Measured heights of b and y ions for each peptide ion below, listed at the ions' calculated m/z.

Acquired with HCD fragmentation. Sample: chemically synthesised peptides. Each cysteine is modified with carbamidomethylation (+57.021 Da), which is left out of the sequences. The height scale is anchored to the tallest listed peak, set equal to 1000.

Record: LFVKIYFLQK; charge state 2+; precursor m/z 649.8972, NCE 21
519.821   1000 <y8++>
261.160   988 <b2+>
811.471   622 <y6+>
939.566   583 <y7+>
698.387   495 <y5+>
1038.635   467 <y8+>
147.113   395 <y1+>
360.228   344 <b3+>
593.355   323 <y9++>
601.407   296 <b5+>
1024.623   242 <b8+>
1152.682   232 <b9+>
535.324   219 <y4+>
275.171   212 <y2+>
764.471   194 <b6+>
488.323   184 <b4+>
911.539   172 <b7+>
470.287   154 <y7++>
388.255   96 <y3+>

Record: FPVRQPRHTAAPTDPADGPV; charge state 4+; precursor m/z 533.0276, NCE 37
787.913   1000 <b14++>
631.349   780 <b11++>
215.139   322 <y2+>
595.831   200 <b10++>
525.611   123 <b14+++>
730.399   89 <b13++>
272.160   60 <y3+>
555.277   50 <y6+>
509.788   41 <b8++>
560.312   37 <b9++>
373.877   36 <b9+++>
421.235   29 <b11+++>
441.259   29 <b7++>
397.556   22 <b10+++>
500.298   19 <b4+>
487.269   16 <b13+++>
638.990   16 <b18+++>
881.510   11 <b7+>
679.876   10 <b12++>
628.357   9 <b5+>
387.187   9 <y4+>
957.982   9 <b18++>
118.086   8 <y1+>
245.128   5 <b2+>

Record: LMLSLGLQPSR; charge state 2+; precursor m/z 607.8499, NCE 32
657.368   1000 <y6+>
857.484   775 <y8+>
245.132   735 <b2+>
970.568   660 <y9+>
359.204   409 <y3+>
770.452   355 <y7+>
487.262   193 <y4+>
600.346   164 <y5+>
445.248   88 <b4+>
358.216   85 <b3+>
1101.609   67 <y10+>
175.119   64 <y1+>
385.730   41 <y7++>
615.353   20 <b6+>
485.788   17 <y9++>
551.308   17 <y10++>
953.549   16 <b9+>
262.151   16 <y2+>
558.332   10 <b5+>
429.246   8 <y8++>
728.438   7 <b7+>
300.677   5 <y5++>
329.188   3 <y6++>

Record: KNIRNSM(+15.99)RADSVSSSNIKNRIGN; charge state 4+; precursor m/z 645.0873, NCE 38
573.303   1000 <y16+++>
573.310   1000 <y5+>
701.405   975 <y6+>
133.061   369 <y1+>
814.489   271 <y7+>
645.323   235 <b11++>
601.807   217 <b10++>
741.373   214 <y20+++>
459.267   204 <y4+>
351.206   178 <y6++>
512.330   128 <b4+>
356.229   91 <b3+>
190.082   82 <y2+>
407.748   81 <y7++>
243.145   80 <b2+>
689.340   72 <y19+++>
882.426   71 <b16++>

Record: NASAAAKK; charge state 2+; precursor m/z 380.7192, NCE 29
575.351   1000 <y6+>
186.087   349 <b2+>
488.319   330 <y5+>
646.388   224 <y7+>
417.282   211 <y4+>
275.208   140 <y2+>
147.113   114 <y1+>
346.245   110 <y3+>
323.698   77 <y7++>
288.179   34 <y6++>
273.119   15 <b3+>
244.663   14 <y5++>

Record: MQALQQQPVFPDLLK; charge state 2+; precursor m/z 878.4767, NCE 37
331.143   1000 <b3+>
585.361   951 <y5+>
260.106   934 <b2+>
928.550   579 <y8+>
732.429   366 <y6+>
373.281   161 <y3+>
444.228   119 <b4+>
260.197   116 <y2+>
147.113   100 <y1+>
488.308   65 <y4+>
572.286   59 <b5+>
831.497   51 <y7+>
700.345   35 <b6+>
1056.609   23 <y9+>
1184.667   21 <y10+>
1312.726   12 <y11+>
1425.810   11 <y12+>
828.403   9 <b7+>
1496.847   8 <y13+>

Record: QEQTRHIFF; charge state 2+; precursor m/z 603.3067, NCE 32
166.086   1000 <y1+>
313.155   421 <y2+>
780.375   417 <b6+>
948.505   413 <y7+>
520.767   407 <b8++>
893.459   398 <b7+>

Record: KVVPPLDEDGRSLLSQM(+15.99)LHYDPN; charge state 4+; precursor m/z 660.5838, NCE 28
804.074   1000 <b21+++>
230.114   764 <y2+>
327.239   578 <b3+>
424.292   310 <b4+>
133.061   294 <y1+>
703.886   244 <b13++>
760.428   174 <b14++>
711.377   104 <b19+++>
836.425   99 <b22+++>
228.171   92 <b2+>
771.699   83 <y20+++>
647.344   77 <b12++>
261.176   70 <b5++>
758.347   63 <y6+>
749.456   57 <b7+>
521.345   56 <b5+>
867.973   56 <b16++>
634.429   56 <b6+>
905.382   49 <y7+>
993.525   38 <b9+>
945.936   35 <y16++>
627.996   35 <b17+++>
1003.450   34 <y17++>
881.415   31 <y15++>
998.033   29 <b18++>
345.140   27 <y3+>
645.263   25 <y5+>
941.491   25 <b17++>
536.298   20 <b15+++>
212.650   17 <b4++>
317.718   16 <b6++>
823.901   15 <y14++>

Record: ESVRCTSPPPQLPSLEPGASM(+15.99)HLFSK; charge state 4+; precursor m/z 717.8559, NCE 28
758.877   1000 <y14++>
820.362   888 <b7+>
545.771   458 <y10++>
683.687   454 <y19+++>
927.975   446 <y17++>
1090.535   387 <y10+>
976.501   317 <y18++>
507.737   267 <b9++>
676.835   257 <b12++>
506.254   255 <y14+++>
712.698   222 <y20+++>
815.419   205 <y15++>
620.293   204 <b11++>
459.211   179 <b8++>
651.336   158 <y18+++>
147.113   150 <y1+>
710.350   139 <y13++>
1352.663   129 <b12+>
865.424   110 <y7+>
556.264   107 <b10++>
666.834   106 <y12++>
381.213   86 <y3+>
410.685   76 <b7++>
234.145   56 <y2+>
217.082   53 <b2+>

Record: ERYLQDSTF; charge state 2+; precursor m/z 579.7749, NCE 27
993.464   1000 <b8+>
166.086   995 <y1+>
805.384   844 <b6+>
892.416   812 <b7+>
267.134   615 <y2+>
690.357   565 <b5+>
562.298   442 <b4+>
446.712   100 <b7++>
286.151   76 <b2+>
403.196   72 <b6++>
449.214   57 <b3+>
597.251   45 <y5+>
345.682   43 <b5++>
354.166   40 <y3+>
497.235   34 <b8++>
469.193   20 <y4+>
873.399   15 <y7+>

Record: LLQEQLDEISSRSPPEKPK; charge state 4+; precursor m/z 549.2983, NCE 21
556.807   1000 <y10++>
656.673   551 <y17+++>
613.349   498 <y11++>
735.383   445 <y13++>
651.009   416 <b17+++>
677.870   361 <y12++>
612.335   271 <b5+>
227.175   212 <b2+>
969.489   154 <b8+>
490.591   125 <y13+++>
613.986   107 <y16+++>
513.291   103 <y9++>
528.286   102 <y14+++>
355.234   100 <b3+>
694.367   87 <y18+++>
409.235   86 <y11+++>
791.925   86 <y14++>
725.419   80 <b6+>
598.356   80 <y5+>
840.446   65 <b7+>
484.277   58 <b4+>
570.972   52 <y15+++>
452.249   50 <y12+++>
501.303   31 <y4+>
348.208   27 <y6++>
750.389   26 <b13++>
371.540   26 <y10+++>
244.166   20 <y2+>
855.955   13 <y15++>
920.476   13 <y16++>
706.873   11 <b12++>
147.113   9 <y1+>
469.775   8 <y8++>
847.441   8 <b15++>
683.360   7 <b18+++>
372.261   6 <y3+>
299.682   6 <y5++>
1082.573   5 <b9+>

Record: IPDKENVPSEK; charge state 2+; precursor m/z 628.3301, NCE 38
460.240   1000 <y4+>
571.788   532 <y10++>
802.394   229 <y7+>
1045.516   208 <y9+>
147.113   178 <y1+>
930.489   175 <y8+>
363.187   162 <y3+>
465.748   148 <y8++>
673.352   140 <y6+>
523.262   107 <y9++>
559.309   103 <y5+>
276.155   96 <y2+>
1142.569   93 <y10+>
796.420   57 <b7+>
211.144   48 <b2+>
697.352   33 <b6+>
326.171   23 <b3+>
583.309   14 <b5+>